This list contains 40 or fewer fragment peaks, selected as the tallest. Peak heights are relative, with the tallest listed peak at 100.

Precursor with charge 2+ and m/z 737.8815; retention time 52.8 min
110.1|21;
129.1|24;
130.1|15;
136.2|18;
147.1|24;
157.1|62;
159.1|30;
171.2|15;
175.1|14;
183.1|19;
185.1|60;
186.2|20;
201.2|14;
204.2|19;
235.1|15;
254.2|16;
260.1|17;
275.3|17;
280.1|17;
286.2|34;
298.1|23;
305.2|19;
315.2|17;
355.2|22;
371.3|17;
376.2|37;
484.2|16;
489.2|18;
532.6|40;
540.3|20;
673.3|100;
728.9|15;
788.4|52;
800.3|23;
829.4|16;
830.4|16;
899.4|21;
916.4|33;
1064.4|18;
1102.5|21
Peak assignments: y1 at 147.1; y3 at 305.2; y4 at 376.2; y5 at 489.2; y7 at 673.3; y8 at 788.4; y9 at 916.4; y10 at 1102.5; b2 at 185.1; b8 at 899.4; y1-H2O at 129.1; b3-H2O at 254.2; b4-H2O at 355.2; a2 at 157.1; precursor-H2O^2+ at 728.9; imm(W) at 159.1
Peptide call: ALSTWQDPSIAASK
Certainty: 99%
Not ruled out: -
PTMs: none; Monoisotopic mass: 1473.7464 Da; Matched intensity: 55%; Cleavages seen: 10 of 13; Observed mass: 1473.748 Da; Order not shown by the fragments: A1-L2, S3-T4, A12-S13

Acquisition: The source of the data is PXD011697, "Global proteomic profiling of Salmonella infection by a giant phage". The analysed material came from Salmonella phage SPN3US. Recorded for this sample: material: cells; medium: M9CA medium with glucose. Cleaved with trypsin. Instrument: Orbitrap Fusion Lumos. Expect fragment mass errors of up to 0.5 m/z.